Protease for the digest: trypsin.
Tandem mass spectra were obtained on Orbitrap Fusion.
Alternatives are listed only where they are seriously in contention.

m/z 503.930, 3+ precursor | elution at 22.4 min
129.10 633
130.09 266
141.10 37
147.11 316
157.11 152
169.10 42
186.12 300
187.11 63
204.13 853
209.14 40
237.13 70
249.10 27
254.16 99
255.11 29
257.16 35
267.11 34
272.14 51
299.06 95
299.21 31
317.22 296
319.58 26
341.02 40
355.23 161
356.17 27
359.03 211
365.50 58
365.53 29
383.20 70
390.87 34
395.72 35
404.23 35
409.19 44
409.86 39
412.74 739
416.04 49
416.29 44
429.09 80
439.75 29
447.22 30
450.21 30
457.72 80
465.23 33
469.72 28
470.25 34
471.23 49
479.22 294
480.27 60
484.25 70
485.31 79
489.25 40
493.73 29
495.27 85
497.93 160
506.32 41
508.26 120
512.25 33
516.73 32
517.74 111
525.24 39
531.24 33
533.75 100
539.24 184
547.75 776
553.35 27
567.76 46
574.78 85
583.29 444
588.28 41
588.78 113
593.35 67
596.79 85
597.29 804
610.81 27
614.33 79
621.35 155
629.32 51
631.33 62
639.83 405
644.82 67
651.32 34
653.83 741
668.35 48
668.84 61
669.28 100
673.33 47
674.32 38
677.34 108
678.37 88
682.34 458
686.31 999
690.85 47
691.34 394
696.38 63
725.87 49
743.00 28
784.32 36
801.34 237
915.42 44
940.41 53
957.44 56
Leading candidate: RPETSDDRHVLGK [0.99]
PTMs: none | Molecular formula: C62H104N22O22 | Share of listed intensity explained: 68% | Cleavages seen: 12 of 12 | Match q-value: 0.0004 | Precursor neutral mass: 1508.768 Da | Order not fixed by the main ion series: none
Assigned peaks:
129.10 → y1-H2O
130.09 → y1-NH3
147.11 → y1
186.12 → y2-H2O
187.11 → y2-NH3
204.13 → y2
237.13 → b2-NH3
254.16 → b2
272.14 → int DR
299.21 → y3-H2O
317.22 → y3
355.23 → y6²⁺
383.20 → b3
404.23 → y7-NH3²⁺
409.19 → int DRH
412.74 → y7²⁺
416.29 → y4
470.25 → y8²⁺
479.22 → b8²⁺
484.25 → b4
497.93 → parent-H2O³⁺
506.32 → int RHVL
508.26 → int DRHV
539.24 → b9-NH3²⁺
547.75 → b9²⁺
553.35 → y5
588.28 → b10-H2O²⁺
588.78 → b10-NH3²⁺
597.29 → b10²⁺
644.82 → b11-H2O²⁺
653.83 → b11²⁺
669.28 → b6-NH3
673.33 → b12-H2O²⁺
677.34 → y12²⁺
682.34 → b12²⁺
686.31 → b6
784.32 → b7-NH3
801.34 → b7
940.41 → b8-NH3
957.44 → b8